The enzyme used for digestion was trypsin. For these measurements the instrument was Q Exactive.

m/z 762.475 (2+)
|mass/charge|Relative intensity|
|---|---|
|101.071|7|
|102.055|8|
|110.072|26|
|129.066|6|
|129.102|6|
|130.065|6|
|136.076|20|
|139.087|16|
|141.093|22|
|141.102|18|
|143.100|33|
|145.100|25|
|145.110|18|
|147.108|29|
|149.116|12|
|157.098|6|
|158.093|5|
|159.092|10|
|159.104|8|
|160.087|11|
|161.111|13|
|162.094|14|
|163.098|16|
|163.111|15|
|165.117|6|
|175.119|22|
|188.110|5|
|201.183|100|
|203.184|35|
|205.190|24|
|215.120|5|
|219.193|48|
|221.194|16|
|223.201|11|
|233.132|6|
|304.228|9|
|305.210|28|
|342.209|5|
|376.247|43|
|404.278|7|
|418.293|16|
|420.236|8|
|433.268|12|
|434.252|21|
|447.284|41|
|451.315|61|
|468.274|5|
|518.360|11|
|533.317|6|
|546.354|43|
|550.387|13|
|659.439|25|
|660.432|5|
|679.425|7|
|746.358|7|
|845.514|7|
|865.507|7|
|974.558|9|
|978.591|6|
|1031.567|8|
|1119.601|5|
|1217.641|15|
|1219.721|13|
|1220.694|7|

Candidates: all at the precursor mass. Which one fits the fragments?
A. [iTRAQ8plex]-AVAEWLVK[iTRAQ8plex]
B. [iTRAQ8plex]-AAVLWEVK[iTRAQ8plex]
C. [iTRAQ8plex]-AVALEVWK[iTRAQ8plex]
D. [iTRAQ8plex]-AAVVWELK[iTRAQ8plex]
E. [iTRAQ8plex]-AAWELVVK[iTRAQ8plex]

Result: B, [iTRAQ8plex]-AAVLWEVK[iTRAQ8plex]. Matched ions (b and y): 6 for A, 11 for B, 6 for C, 5 for D and 5 for E.

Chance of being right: 0.99
Identified fragments:
mz,ion
102.055,immonium E
159.092,immonium W
305.210,tag ion
376.247,b1
447.284,b2
451.315,y1
518.360,a3
546.354,b3
550.387,y2
659.439,b4
679.425,y3
845.514,b5
865.507,y4
974.558,b6
978.591,y5